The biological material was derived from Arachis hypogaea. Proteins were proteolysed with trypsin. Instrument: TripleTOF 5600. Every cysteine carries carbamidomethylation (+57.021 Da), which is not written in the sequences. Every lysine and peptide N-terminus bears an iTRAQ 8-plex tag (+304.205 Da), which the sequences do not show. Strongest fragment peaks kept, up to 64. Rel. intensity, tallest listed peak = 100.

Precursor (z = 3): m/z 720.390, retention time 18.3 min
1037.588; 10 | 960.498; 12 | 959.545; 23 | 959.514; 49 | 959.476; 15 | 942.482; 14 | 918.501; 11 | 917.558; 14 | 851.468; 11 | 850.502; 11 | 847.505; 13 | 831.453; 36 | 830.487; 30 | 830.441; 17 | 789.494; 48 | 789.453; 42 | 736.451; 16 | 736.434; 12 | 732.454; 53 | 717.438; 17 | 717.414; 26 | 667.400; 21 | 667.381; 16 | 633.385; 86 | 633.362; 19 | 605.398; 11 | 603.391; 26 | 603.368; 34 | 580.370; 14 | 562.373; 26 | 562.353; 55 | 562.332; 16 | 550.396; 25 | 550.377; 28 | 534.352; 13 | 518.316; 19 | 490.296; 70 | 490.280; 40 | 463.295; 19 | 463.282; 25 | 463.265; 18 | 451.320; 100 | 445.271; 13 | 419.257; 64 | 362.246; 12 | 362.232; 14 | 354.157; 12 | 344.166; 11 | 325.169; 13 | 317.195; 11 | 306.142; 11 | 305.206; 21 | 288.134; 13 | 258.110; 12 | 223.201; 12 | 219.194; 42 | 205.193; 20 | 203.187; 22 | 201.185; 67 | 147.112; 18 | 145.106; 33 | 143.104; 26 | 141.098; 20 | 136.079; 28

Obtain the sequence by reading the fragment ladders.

The precursor's neutral mass is 2158.148 Da, given m/z 720.390 and charge 3+.

The y series goes from the C-terminus, and its starting value is water plus a proton (19.018):
y1 451.320: +432.302 = K(+304.21)
y2 580.370: +129.050 = E
y3 667.400: +87.030 = S
Whole peptide (MH+) minus the last y ion: 1491.76 = an open gap

b series, read from the N-terminus, starting from a proton (1.007):
b1 419.257: +418.250 = N with the terminal +304.21
b2 490.296: +71.039 = A
b3 603.368: +113.072 = L/I
b4 717.414: +114.046 = N
b5 831.453: +114.039 = N
b6 959.514: +128.061 = Q

Joining the ladders at b 959.514 and y 667.400: 533.25 = an open gap

These singly charged ions give only part of the sequence: NALNNQ(533.25 Da)SEK. L = Leu or Ile.

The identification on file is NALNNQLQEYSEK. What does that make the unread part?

Gap 533.25 -> LQEY (533.249)
Calculated mass 2158.148 Da; observed 2158.148 Da.

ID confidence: 0.99
Fragment annotation: 451.320 y1 | 490.296 b2 | 419.257 b1 | 562.353 y2-H2O | 959.514 b6 | 831.453 b5 | 603.368 b3 | 717.414 b4 | 667.400 y3 | 830.441 y4 | 942.482 b6-NH3 | 580.370 y2
Probable second peptide in the scan: GTVAVGFTANSDGEVK [z=3] - 463.282 b2 | 633.385 b4 | 732.454 b5 | 736.451 y4 | 1037.588 b8